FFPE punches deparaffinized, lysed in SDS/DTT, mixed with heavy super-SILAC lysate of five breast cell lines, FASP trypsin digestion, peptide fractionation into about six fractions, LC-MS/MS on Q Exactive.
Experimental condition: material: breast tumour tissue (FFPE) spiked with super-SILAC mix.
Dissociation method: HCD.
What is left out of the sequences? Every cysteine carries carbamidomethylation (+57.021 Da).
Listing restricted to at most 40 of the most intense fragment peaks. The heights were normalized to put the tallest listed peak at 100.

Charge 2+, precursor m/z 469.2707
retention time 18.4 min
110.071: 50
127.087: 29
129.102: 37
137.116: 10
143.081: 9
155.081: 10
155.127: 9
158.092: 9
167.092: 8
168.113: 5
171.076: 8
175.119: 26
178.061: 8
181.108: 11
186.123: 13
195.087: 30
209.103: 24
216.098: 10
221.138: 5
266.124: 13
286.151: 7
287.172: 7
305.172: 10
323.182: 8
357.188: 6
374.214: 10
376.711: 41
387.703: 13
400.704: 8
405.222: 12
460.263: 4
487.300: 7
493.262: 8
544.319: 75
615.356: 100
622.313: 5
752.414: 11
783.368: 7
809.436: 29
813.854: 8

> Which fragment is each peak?
175.12 y1 | 374.21 y4 | 487.30 y5 | 544.32 y6 | 615.36 y7 | 752.41 y8 | 376.71 y8++ | 809.44 y9 | 405.22 y9++ | 186.12 b2 | 323.18 b3 | 158.09 y1-NH3 | 286.15 y3-NH3 | 357.19 y4-NH3 | 168.11 b2-H2O | 305.17 b3-H2O | 460.26 parent-H2O++ | 167.09 int. GH-CO | 181.11 int. HA-CO | 195.09 int. GH | 209.10 int. HA | 266.12 int. GHA | 110.07 imm(H)

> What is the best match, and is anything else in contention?
KGHAGLAGAR
Match probability: 99%
Alternatives: nothing close

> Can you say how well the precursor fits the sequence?
Computed m/z 469.2700, giving +1.6 ppm error.